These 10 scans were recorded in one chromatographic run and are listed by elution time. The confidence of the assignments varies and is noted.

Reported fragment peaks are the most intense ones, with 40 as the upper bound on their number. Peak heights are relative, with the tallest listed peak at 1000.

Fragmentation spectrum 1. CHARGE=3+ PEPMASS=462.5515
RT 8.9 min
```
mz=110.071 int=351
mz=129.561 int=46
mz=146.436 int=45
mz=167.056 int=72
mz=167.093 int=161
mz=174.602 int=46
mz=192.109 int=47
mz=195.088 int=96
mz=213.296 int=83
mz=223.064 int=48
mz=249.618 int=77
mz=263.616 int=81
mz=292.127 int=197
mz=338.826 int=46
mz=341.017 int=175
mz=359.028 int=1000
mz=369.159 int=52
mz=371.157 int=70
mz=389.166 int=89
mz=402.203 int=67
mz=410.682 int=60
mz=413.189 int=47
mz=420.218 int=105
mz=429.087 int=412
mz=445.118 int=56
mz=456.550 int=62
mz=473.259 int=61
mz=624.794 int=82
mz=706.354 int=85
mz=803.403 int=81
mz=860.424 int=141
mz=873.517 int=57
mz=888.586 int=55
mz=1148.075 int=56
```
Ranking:
1. HGH[Carbamidomethyl]HGPGTQSASR	moderate, 65%
2. H[Carbamidomethyl]GHHGPGTQSASR	very weak, 5%
Fragment matches for the leading candidate:
```
mz=110.071 int=351 imm H
mz=129.561 int=46 n/a
mz=146.436 int=45 n/a
mz=167.056 int=72 n/a
mz=167.093 int=161 a2
mz=174.602 int=46 n/a
mz=192.109 int=47 n/a
mz=195.088 int=96 b2
mz=213.296 int=83 n/a
mz=223.064 int=48 n/a
mz=249.618 int=77 n/a
mz=263.616 int=81 b4 2+
mz=292.127 int=197 b5 2+
mz=338.826 int=46 n/a
mz=341.017 int=175 n/a
mz=359.028 int=1000 n/a
mz=369.159 int=52 b7 2+
mz=371.157 int=70 b3-H2O
mz=389.166 int=89 b3
mz=402.203 int=67 y8 2+
mz=410.682 int=60 b8-H2O 2+
mz=413.189 int=47 n/a
mz=420.218 int=105 y4
mz=429.087 int=412 n/a
mz=445.118 int=56 n/a
mz=456.550 int=62 prec-H2O 3+
mz=473.259 int=61 n/a
mz=624.794 int=82 y12 2+
mz=706.354 int=85 y7
mz=803.403 int=81 y8
mz=860.424 int=141 y9
mz=873.517 int=57 n/a
mz=888.586 int=55 n/a
mz=1148.075 int=56 n/a
```

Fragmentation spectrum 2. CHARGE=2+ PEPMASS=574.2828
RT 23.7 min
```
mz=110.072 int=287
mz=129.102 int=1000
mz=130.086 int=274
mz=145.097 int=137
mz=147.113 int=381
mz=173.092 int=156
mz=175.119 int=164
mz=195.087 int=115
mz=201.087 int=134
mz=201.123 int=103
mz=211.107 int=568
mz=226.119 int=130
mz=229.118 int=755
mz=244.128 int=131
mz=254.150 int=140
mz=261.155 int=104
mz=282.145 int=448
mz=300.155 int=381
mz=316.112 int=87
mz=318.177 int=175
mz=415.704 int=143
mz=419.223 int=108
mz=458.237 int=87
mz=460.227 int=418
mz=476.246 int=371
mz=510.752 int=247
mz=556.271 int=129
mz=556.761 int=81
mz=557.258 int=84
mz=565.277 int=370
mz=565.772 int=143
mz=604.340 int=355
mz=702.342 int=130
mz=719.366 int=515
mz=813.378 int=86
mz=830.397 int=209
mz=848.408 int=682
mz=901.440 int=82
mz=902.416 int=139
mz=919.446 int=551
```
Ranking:
1. [Formyl]-VTAEDKGTGNK	strong, 90%
Calculated mass: 1146.5517 Da
Bonds covered: 10 of 10
Residues whose order the peaks leave open: none
Fragment matches:
```
mz=110.072 int=287 n/a
mz=129.102 int=1000 y1-H2O
mz=130.086 int=274 y1-NH3
mz=145.097 int=137 int. TA-CO
mz=147.113 int=381 y1
mz=173.092 int=156 int. TA
mz=175.119 int=164 n/a
mz=195.087 int=115 n/a
mz=201.087 int=134 int. AE
mz=201.123 int=103 a2
mz=211.107 int=568 b2-H2O
mz=226.119 int=130 n/a
mz=229.118 int=755 b2
mz=244.128 int=131 y2-NH3
mz=254.150 int=140 n/a
mz=261.155 int=104 y2
mz=282.145 int=448 b3-H2O
mz=300.155 int=381 b3
mz=316.112 int=87 int. AED
mz=318.177 int=175 y3
mz=415.704 int=143 n/a
mz=419.223 int=108 y4
mz=458.237 int=87 y5-H2O
mz=460.227 int=418 y9 2+
mz=476.246 int=371 y5
mz=510.752 int=247 y10 2+
mz=556.271 int=129 n/a
mz=556.761 int=81 n/a
mz=557.258 int=84 n/a
mz=565.277 int=370 prec-H2O 2+
mz=565.772 int=143 prec-NH3 2+
mz=604.340 int=355 y6
mz=702.342 int=130 y7-NH3
mz=719.366 int=515 y7
mz=813.378 int=86 n/a
mz=830.397 int=209 n/a
mz=848.408 int=682 y8
mz=901.440 int=82 y9-H2O
mz=902.416 int=139 y9-NH3
mz=919.446 int=551 y9
```

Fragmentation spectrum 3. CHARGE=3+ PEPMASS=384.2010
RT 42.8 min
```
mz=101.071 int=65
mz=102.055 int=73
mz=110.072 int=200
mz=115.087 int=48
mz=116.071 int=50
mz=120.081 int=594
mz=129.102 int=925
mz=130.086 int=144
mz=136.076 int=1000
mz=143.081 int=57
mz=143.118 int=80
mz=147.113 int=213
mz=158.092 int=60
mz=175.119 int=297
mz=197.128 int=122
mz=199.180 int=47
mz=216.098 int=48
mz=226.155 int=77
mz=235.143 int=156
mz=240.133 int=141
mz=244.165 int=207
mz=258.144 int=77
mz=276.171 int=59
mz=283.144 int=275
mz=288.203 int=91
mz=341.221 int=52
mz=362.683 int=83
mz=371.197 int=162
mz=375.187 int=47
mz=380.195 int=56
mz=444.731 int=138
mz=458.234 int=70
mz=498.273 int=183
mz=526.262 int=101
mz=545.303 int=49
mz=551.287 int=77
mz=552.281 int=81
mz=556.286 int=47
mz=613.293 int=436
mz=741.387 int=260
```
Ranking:
1. VYFKDTH[Oxidation]PK	moderate, 75%
Fragment matches:
```
mz=101.071 int=65 n/a
mz=102.055 int=73 n/a
mz=110.072 int=200 imm H
mz=115.087 int=48 n/a
mz=116.071 int=50 n/a
mz=120.081 int=594 imm F
mz=129.102 int=925 y1-H2O
mz=130.086 int=144 y1-NH3
mz=136.076 int=1000 imm Y
mz=143.081 int=57 n/a
mz=143.118 int=80 n/a
mz=147.113 int=213 y1
mz=158.092 int=60 n/a
mz=175.119 int=297 n/a
mz=197.128 int=122 n/a
mz=199.180 int=47 n/a
mz=216.098 int=48 n/a
mz=226.155 int=77 y2-H2O
mz=235.143 int=156 a2
mz=240.133 int=141 n/a
mz=244.165 int=207 y2
mz=258.144 int=77 n/a
mz=276.171 int=59 int. FK
mz=283.144 int=275 n/a
mz=288.203 int=91 n/a
mz=341.221 int=52 n/a
mz=362.683 int=83 y6-NH3 2+
mz=371.197 int=162 y6 2+
mz=375.187 int=47 n/a
mz=380.195 int=56 y3-NH3
mz=444.731 int=138 y7 2+
mz=458.234 int=70 n/a
mz=498.273 int=183 n/a
mz=526.262 int=101 y8 2+
mz=545.303 int=49 n/a
mz=551.287 int=77 n/a
mz=552.281 int=81 n/a
mz=556.286 int=47 n/a
mz=613.293 int=436 y5
mz=741.387 int=260 y6
```

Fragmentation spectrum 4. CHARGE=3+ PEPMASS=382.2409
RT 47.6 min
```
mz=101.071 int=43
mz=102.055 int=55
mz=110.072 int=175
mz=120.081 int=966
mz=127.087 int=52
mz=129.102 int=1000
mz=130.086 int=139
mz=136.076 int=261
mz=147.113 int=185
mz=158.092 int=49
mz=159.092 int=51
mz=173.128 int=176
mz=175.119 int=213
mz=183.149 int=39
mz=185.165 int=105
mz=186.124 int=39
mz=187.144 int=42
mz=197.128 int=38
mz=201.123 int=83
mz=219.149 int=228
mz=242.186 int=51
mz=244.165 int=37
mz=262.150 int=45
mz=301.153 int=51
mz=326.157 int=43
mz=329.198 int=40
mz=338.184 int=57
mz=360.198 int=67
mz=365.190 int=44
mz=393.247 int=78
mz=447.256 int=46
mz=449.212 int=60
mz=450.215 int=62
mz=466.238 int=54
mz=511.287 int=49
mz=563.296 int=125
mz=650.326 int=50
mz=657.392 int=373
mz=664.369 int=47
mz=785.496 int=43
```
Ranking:
1. FVIKPIDK[Carbamidomethyl]K	weak, 55%
2. FVIKPID[Carbamidomethyl]KK	very weak, 20%
Fragment matches for the leading candidate:
```
mz=101.071 int=43 n/a
mz=102.055 int=55 n/a
mz=110.072 int=175 n/a
mz=120.081 int=966 imm F
mz=127.087 int=52 n/a
mz=129.102 int=1000 y1-H2O
mz=130.086 int=139 y1-NH3
mz=136.076 int=261 n/a
mz=147.113 int=185 y1
mz=158.092 int=49 n/a
mz=159.092 int=51 n/a
mz=173.128 int=176 n/a
mz=175.119 int=213 n/a
mz=183.149 int=39 n/a
mz=185.165 int=105 n/a
mz=186.124 int=39 n/a
mz=187.144 int=42 n/a
mz=197.128 int=38 n/a
mz=201.123 int=83 n/a
mz=219.149 int=228 a2
mz=242.186 int=51 n/a
mz=244.165 int=37 n/a
mz=262.150 int=45 n/a
mz=301.153 int=51 n/a
mz=326.157 int=43 n/a
mz=329.198 int=40 y5 2+
mz=338.184 int=57 n/a
mz=360.198 int=67 n/a
mz=365.190 int=44 n/a
mz=393.247 int=78 y6 2+
mz=447.256 int=46 y3
mz=449.212 int=60 n/a
mz=450.215 int=62 n/a
mz=466.238 int=54 n/a
mz=511.287 int=49 int. PIDK[Carbamidomethyl]
mz=563.296 int=125 n/a
mz=650.326 int=50 n/a
mz=657.392 int=373 y5
mz=664.369 int=47 n/a
mz=785.496 int=43 n/a
```

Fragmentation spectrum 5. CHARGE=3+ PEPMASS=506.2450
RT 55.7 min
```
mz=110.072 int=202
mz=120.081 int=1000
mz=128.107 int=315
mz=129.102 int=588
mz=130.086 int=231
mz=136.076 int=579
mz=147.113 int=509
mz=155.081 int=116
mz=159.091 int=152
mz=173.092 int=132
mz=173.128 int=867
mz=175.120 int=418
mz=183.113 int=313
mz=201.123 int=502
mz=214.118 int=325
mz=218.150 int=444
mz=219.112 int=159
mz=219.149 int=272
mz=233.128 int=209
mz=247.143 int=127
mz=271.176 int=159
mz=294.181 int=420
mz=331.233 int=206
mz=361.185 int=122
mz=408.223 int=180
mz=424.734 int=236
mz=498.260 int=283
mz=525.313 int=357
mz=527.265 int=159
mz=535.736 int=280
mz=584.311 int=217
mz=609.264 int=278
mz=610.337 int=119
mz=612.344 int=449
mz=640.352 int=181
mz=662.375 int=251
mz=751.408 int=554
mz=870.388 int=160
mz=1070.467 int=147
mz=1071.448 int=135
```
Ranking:
1. VTVFAEGC[Trioxidation]HGHLAK	strong, 90%
Calculated mass: 1515.7140 Da
Bonds covered: 8 of 13
Residues whose order the peaks leave open: V1-T2, V3-F4, A5-E6, G7-C8, G10-H11
Fragment matches:
```
mz=110.072 int=202 imm H
mz=120.081 int=1000 imm F
mz=128.107 int=315 n/a
mz=129.102 int=588 y1-H2O
mz=130.086 int=231 y1-NH3
mz=136.076 int=579 n/a
mz=147.113 int=509 y1
mz=155.081 int=116 n/a
mz=159.091 int=152 n/a
mz=173.092 int=132 n/a
mz=173.128 int=867 a2
mz=175.120 int=418 n/a
mz=183.113 int=313 b2-H2O
mz=201.123 int=502 b2
mz=214.118 int=325 n/a
mz=218.150 int=444 y2
mz=219.112 int=159 int. FA
mz=219.149 int=272 int. VF-CO
mz=233.128 int=209 n/a
mz=247.143 int=127 int. VF
mz=271.176 int=159 n/a
mz=294.181 int=420 n/a
mz=331.233 int=206 y3
mz=361.185 int=122 n/a
mz=408.223 int=180 n/a
mz=424.734 int=236 n/a
mz=498.260 int=283 n/a
mz=525.313 int=357 y5
mz=527.265 int=159 n/a
mz=535.736 int=280 y10 2+
mz=584.311 int=217 n/a
mz=609.264 int=278 n/a
mz=610.337 int=119 n/a
mz=612.344 int=449 n/a
mz=640.352 int=181 n/a
mz=662.375 int=251 y6
mz=751.408 int=554 n/a
mz=870.388 int=160 y8
mz=1070.467 int=147 y10
mz=1071.448 int=135 n/a
```

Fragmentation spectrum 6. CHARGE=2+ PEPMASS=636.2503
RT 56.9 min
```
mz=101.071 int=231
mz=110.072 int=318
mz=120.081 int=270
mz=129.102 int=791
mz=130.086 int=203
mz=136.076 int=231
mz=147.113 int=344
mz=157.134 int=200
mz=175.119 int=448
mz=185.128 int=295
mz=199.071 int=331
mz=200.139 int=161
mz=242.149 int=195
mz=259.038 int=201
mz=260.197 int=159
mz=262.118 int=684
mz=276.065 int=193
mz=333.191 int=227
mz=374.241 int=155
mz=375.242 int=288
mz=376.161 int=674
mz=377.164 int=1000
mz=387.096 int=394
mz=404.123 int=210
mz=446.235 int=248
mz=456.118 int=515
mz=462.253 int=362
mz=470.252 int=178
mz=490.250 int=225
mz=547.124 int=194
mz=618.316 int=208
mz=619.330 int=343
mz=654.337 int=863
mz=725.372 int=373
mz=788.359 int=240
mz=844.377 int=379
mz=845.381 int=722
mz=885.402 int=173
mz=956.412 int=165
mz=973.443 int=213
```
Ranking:
1. C[Pyro-carbamidomethyl]DQC[Carbamidomethyl]APSHWK	moderate, 75%
Fragment matches:
```
mz=101.071 int=231 imm Q
mz=110.072 int=318 imm H
mz=120.081 int=270 n/a
mz=129.102 int=791 y1-H2O
mz=130.086 int=203 y1-NH3
mz=136.076 int=231 n/a
mz=147.113 int=344 y1
mz=157.134 int=200 n/a
mz=175.119 int=448 n/a
mz=185.128 int=295 n/a
mz=199.071 int=331 n/a
mz=200.139 int=161 n/a
mz=242.149 int=195 n/a
mz=259.038 int=201 b2
mz=260.197 int=159 n/a
mz=262.118 int=684 n/a
mz=276.065 int=193 n/a
mz=333.191 int=227 y2
mz=374.241 int=155 n/a
mz=375.242 int=288 n/a
mz=376.161 int=674 n/a
mz=377.164 int=1000 n/a
mz=387.096 int=394 b3
mz=404.123 int=210 int. DQC[Carbamidomethyl]
mz=446.235 int=248 n/a
mz=456.118 int=515 n/a
mz=462.253 int=362 n/a
mz=470.252 int=178 y3
mz=490.250 int=225 n/a
mz=547.124 int=194 b4
mz=618.316 int=208 n/a
mz=619.330 int=343 n/a
mz=654.337 int=863 y5
mz=725.372 int=373 y6
mz=788.359 int=240 n/a
mz=844.377 int=379 n/a
mz=845.381 int=722 n/a
mz=885.402 int=173 y7
mz=956.412 int=165 n/a
mz=973.443 int=213 n/a
```

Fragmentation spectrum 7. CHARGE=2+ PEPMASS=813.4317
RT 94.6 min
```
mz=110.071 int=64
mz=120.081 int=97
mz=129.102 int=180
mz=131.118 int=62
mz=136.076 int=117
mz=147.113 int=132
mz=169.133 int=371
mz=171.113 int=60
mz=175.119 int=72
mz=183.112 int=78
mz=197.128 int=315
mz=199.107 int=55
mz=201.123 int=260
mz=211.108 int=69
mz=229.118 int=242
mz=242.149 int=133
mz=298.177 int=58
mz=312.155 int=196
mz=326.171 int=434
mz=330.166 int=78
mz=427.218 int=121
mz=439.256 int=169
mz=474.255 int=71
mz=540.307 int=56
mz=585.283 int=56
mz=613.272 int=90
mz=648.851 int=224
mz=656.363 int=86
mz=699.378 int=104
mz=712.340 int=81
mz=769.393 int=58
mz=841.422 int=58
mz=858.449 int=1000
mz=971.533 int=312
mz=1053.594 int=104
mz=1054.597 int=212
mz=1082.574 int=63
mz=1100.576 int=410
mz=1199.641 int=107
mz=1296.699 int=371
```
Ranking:
1. EVTPVELPNC[Propionamide]NLVK	moderate, 70%
Fragment matches:
```
mz=110.071 int=64 n/a
mz=120.081 int=97 n/a
mz=129.102 int=180 y1-H2O
mz=131.118 int=62 n/a
mz=136.076 int=117 n/a
mz=147.113 int=132 y1
mz=169.133 int=371 int. PV-CO
mz=171.113 int=60 int. TP-CO
mz=175.119 int=72 n/a
mz=183.112 int=78 n/a
mz=197.128 int=315 int. PV
mz=199.107 int=55 int. TP
mz=201.123 int=260 a2
mz=211.108 int=69 b2-H2O
mz=229.118 int=242 b2
mz=242.149 int=133 n/a
mz=298.177 int=58 int. VTP
mz=312.155 int=196 b3-H2O
mz=326.171 int=434 int. PVE
mz=330.166 int=78 b3
mz=427.218 int=121 b4
mz=439.256 int=169 int. PVEL
mz=474.255 int=71 n/a
mz=540.307 int=56 n/a
mz=585.283 int=56 n/a
mz=613.272 int=90 int. PNC[Propionamide]NL
mz=648.851 int=224 y11 2+
mz=656.363 int=86 n/a
mz=699.378 int=104 y12 2+
mz=712.340 int=81 int. PNC[Propionamide]NLV
mz=769.393 int=58 n/a
mz=841.422 int=58 y7-NH3
mz=858.449 int=1000 y7
mz=971.533 int=312 y8
mz=1053.594 int=104 n/a
mz=1054.597 int=212 n/a
mz=1082.574 int=63 y9-H2O
mz=1100.576 int=410 y9
mz=1199.641 int=107 y10
mz=1296.699 int=371 y11
```

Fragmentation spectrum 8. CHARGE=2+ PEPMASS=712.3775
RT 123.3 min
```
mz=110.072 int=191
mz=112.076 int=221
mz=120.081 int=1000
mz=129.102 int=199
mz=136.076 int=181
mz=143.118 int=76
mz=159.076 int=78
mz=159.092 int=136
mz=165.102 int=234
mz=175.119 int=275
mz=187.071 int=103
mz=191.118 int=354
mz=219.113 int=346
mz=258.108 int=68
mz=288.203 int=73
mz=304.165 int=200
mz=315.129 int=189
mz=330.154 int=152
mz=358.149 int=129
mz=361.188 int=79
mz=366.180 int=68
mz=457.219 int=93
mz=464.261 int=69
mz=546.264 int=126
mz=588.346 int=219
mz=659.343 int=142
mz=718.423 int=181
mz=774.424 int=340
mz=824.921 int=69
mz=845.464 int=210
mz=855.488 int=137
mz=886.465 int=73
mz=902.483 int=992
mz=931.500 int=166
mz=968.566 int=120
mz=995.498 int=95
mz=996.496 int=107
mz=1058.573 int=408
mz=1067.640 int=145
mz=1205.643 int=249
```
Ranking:
1. AFFK[Formyl]GAWSNVLR	strong, 90%
Calculated mass: 1422.7408 Da
Bonds covered: 8 of 11
Residues whose order the peaks leave open: A1-F2, S8-V10
Fragment matches:
```
mz=110.072 int=191 n/a
mz=112.076 int=221 n/a
mz=120.081 int=1000 imm F
mz=129.102 int=199 n/a
mz=136.076 int=181 n/a
mz=143.118 int=76 n/a
mz=159.076 int=78 n/a
mz=159.092 int=136 imm W
mz=165.102 int=234 n/a
mz=175.119 int=275 y1
mz=187.071 int=103 n/a
mz=191.118 int=354 a2
mz=219.113 int=346 b2
mz=258.108 int=68 n/a
mz=288.203 int=73 y2
mz=304.165 int=200 int. FK[Formyl]
mz=315.129 int=189 n/a
mz=330.154 int=152 n/a
mz=358.149 int=129 n/a
mz=361.188 int=79 int. FK[Formyl]G
mz=366.180 int=68 b3
mz=457.219 int=93 n/a
mz=464.261 int=69 n/a
mz=546.264 int=126 n/a
mz=588.346 int=219 y5
mz=659.343 int=142 n/a
mz=718.423 int=181 n/a
mz=774.424 int=340 y6
mz=824.921 int=69 n/a
mz=845.464 int=210 y7
mz=855.488 int=137 n/a
mz=886.465 int=73 n/a
mz=902.483 int=992 y8
mz=931.500 int=166 n/a
mz=968.566 int=120 n/a
mz=995.498 int=95 n/a
mz=996.496 int=107 n/a
mz=1058.573 int=408 y9
mz=1067.640 int=145 n/a
mz=1205.643 int=249 y10
```

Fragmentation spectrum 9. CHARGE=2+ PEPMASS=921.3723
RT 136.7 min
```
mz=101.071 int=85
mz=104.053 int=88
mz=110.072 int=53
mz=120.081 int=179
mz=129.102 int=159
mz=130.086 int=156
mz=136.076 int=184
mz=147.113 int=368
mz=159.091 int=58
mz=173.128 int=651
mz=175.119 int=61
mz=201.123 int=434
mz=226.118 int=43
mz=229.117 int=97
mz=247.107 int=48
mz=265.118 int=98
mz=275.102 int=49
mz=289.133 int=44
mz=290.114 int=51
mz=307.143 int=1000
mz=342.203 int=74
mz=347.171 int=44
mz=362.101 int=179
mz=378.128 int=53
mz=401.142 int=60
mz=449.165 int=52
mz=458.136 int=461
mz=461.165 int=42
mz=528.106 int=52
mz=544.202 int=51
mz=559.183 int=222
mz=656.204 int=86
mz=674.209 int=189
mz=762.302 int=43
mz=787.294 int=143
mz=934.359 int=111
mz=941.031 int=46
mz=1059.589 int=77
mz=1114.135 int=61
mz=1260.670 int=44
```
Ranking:
1. TVMDDFAQFLDTC[Trioxidation]C[Carbamidomethyl]K	strong, 90%
Calculated mass: 1840.7318 Da
Bonds covered: 8 of 14
Residues whose order the peaks leave open: T1-V2, M3-Q8
Fragment matches:
```
mz=101.071 int=85 imm Q
mz=104.053 int=88 imm M
mz=110.072 int=53 n/a
mz=120.081 int=179 imm F
mz=129.102 int=159 y1-H2O
mz=130.086 int=156 y1-NH3
mz=136.076 int=184 n/a
mz=147.113 int=368 y1
mz=159.091 int=58 n/a
mz=173.128 int=651 a2
mz=175.119 int=61 n/a
mz=201.123 int=434 b2
mz=226.118 int=43 n/a
mz=229.117 int=97 int. LD
mz=247.107 int=48 n/a
mz=265.118 int=98 n/a
mz=275.102 int=49 n/a
mz=289.133 int=44 y2-H2O
mz=290.114 int=51 y2-NH3
mz=307.143 int=1000 y2
mz=342.203 int=74 n/a
mz=347.171 int=44 int. FAQ
mz=362.101 int=179 int. MDD
mz=378.128 int=53 int. DDF
mz=401.142 int=60 n/a
mz=449.165 int=52 int. DDFA
mz=458.136 int=461 y3
mz=461.165 int=42 int. VMDD
mz=528.106 int=52 int. DTC[Trioxidation]C[Carbamidomethyl]
mz=544.202 int=51 b5-H2O
mz=559.183 int=222 y4
mz=656.204 int=86 y5-H2O
mz=674.209 int=189 y5
mz=762.302 int=43 n/a
mz=787.294 int=143 y6
mz=934.359 int=111 y7
mz=941.031 int=46 n/a
mz=1059.589 int=77 n/a
mz=1114.135 int=61 n/a
mz=1260.670 int=44 n/a
```

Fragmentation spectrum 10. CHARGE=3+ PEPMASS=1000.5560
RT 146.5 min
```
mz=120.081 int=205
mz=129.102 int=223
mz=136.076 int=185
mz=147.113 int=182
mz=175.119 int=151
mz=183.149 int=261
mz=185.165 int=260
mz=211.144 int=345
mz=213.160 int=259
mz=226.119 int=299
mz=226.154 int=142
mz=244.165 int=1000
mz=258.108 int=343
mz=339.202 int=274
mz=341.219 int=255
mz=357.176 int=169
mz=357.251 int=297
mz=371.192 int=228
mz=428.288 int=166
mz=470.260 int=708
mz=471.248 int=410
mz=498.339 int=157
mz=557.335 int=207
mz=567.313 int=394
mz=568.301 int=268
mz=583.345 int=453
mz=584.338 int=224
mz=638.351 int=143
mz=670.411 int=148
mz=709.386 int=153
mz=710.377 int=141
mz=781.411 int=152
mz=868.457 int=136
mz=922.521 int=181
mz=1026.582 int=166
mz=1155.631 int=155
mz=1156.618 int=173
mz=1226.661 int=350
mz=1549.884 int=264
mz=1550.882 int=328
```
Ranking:
1. IVQEIPQ[Deamidated]LLDAAASPLIAEQEVLEALPK	strong, 95%
Calculated mass: 2998.6478 Da
Bonds covered: 15 of 27
Residues whose order the peaks leave open: I1-V2, P6-L8, L9-S14, P15-I17, Q20-V22
Fragment matches:
```
mz=120.081 int=205 n/a
mz=129.102 int=223 y1-H2O
mz=136.076 int=185 n/a
mz=147.113 int=182 y1
mz=175.119 int=151 n/a
mz=183.149 int=261 int. IP-CO
mz=185.165 int=260 a2
mz=211.144 int=345 int. IP
mz=213.160 int=259 b2
mz=226.119 int=299 n/a
mz=226.154 int=142 y2-H2O
mz=244.165 int=1000 y2
mz=258.108 int=343 int. QE
mz=339.202 int=274 n/a
mz=341.219 int=255 b3
mz=357.176 int=169 int. VQE
mz=357.251 int=297 y3
mz=371.192 int=228 int. QEI
mz=428.288 int=166 y4
mz=470.260 int=708 b4
mz=471.248 int=410 int. Q[Deamidated]LLD
mz=498.339 int=157 n/a
mz=557.335 int=207 y5
mz=567.313 int=394 n/a
mz=568.301 int=268 int. PQ[Deamidated]LLD
mz=583.345 int=453 b5
mz=584.338 int=224 n/a
mz=638.351 int=143 n/a
mz=670.411 int=148 y6
mz=709.386 int=153 n/a
mz=710.377 int=141 n/a
mz=781.411 int=152 n/a
mz=868.457 int=136 n/a
mz=922.521 int=181 b8
mz=1026.582 int=166 y9
mz=1155.631 int=155 y10
mz=1156.618 int=173 n/a
mz=1226.661 int=350 y11
mz=1549.884 int=264 y14
mz=1550.882 int=328 y14 isotope
```

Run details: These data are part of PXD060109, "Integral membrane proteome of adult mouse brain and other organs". The sample was obtained from Mus musculus. Sample conditions: genotype: wild type; material: lung; extract: integral membrane fraction (carbonate-extracted); time: adult. Digested with trypsin.